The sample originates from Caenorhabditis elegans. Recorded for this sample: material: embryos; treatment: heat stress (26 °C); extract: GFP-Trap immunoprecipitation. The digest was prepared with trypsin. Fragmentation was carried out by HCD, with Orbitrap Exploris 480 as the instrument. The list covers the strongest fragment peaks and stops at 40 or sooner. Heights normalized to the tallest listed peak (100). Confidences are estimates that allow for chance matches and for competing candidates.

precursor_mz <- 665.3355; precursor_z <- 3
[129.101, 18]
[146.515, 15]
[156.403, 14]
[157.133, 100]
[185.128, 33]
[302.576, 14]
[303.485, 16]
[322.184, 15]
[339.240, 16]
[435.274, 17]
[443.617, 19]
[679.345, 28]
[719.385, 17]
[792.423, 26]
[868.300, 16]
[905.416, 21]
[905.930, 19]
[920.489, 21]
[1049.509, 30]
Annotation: y2 (322.18), y3 (435.27), y5 (679.35), y6 (792.42), y7 (920.49), y8 (1049.51), b2 (185.13), a2 (157.13)
Assignment: AIEM(ox)EQKVEQLDEIFR
Probability correct: 90%
Mass error: +1.0 ppm | Share of listed intensity explained: 59% | Bonds covered: 7 of 15 | Protein: Vitellogenin-3 (vit-3, Q9N4J2) | Position in protein: 323-338 | Species: Caenorhabditis elegans | Order not shown by the fragments: A1-I2, E3-V8, D12-E13, F15-R16